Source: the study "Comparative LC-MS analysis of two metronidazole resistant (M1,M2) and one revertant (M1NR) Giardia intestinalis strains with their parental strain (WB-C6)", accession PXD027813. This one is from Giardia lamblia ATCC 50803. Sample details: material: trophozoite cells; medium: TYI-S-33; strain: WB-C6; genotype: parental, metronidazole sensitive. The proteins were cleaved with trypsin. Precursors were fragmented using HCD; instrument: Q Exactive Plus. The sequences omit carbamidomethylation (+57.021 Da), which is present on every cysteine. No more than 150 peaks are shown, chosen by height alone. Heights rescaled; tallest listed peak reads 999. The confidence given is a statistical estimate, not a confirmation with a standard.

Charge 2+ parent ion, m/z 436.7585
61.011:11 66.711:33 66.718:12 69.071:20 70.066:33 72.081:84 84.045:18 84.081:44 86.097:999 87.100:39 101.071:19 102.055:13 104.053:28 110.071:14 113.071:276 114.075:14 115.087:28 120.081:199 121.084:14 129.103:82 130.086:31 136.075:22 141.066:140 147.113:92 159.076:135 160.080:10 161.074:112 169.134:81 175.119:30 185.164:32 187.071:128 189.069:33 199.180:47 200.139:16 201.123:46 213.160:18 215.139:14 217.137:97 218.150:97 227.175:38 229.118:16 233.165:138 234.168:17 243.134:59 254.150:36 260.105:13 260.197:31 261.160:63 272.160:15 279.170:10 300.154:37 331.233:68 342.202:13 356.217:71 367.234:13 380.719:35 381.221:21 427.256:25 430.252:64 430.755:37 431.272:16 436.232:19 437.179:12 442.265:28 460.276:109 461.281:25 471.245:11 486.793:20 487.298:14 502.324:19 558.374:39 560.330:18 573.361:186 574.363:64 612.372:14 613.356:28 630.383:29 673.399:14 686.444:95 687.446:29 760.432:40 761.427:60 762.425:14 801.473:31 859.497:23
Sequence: ADILEIAK - almost certain
Mods: none
Mass error: +1.1 ppm
Explained intensity: 55%
Bond coverage: 7 of 7
Stretches of unproven order: none
Ion assignments: 147.113 y1, 218.150 y2, 331.233 y3, 460.276 y4, 573.361 y5, 686.444 y6, 801.473 y7, 187.071 b2, 300.154 b3, 129.103 y1-H2O, 130.086 y1-NH3, 200.139 y2-H2O, 201.123 y2-NH3, 442.265 y4-H2O, 159.076 a2, 272.160 a3, 199.180 IL-CO internal, 215.139 LE-CO internal, 227.175 IL internal, 229.118 DI internal, 243.134 LE internal, 342.202 DIL internal, 356.217 ILE internal, 427.256 LEIA internal, 471.245 DILE internal, 84.045 immonium E-H2O, 84.081 immonium K-NH3, 86.097 immonium L/I, 102.055 immonium E, 87.100 immonium L/I isotope, 160.080 a2 isotope, 461.281 y4 isotope, 574.363 y5 isotope, 687.446 y6 isotope